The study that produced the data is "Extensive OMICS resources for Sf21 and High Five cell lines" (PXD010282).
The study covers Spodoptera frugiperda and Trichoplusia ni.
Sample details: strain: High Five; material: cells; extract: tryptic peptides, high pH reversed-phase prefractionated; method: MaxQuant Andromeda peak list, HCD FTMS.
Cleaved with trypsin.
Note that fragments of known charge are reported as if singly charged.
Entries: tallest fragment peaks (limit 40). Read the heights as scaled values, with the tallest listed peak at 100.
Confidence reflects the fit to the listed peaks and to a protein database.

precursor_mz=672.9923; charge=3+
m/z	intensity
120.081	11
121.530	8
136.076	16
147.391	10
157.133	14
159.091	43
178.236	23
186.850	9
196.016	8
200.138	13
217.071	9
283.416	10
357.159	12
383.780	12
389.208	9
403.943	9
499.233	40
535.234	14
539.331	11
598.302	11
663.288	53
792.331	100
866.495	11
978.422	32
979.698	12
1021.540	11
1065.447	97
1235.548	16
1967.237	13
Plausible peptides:
#1 LAPGAMAAVGLSWEQC[Carbamidomethyl]EAR (0.90)
Monoisotopic mass: 2015.9557 Da | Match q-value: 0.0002 | Protein match: Fatty acid synthase (LOC113498344, A0A7E5W0P0) | Species: Trichoplusia ni | Observed mass: 2015.955 Da
Peak assignments: 157.133: a2; 159.091: immonium W; 357.159: internal PGAM; 499.233: internal PGAMAA; 535.234: y4; 663.288: y5; 792.331: y6; 978.422: y7; 1021.540: b12-H2O; 1065.447: y8; 1235.548: y10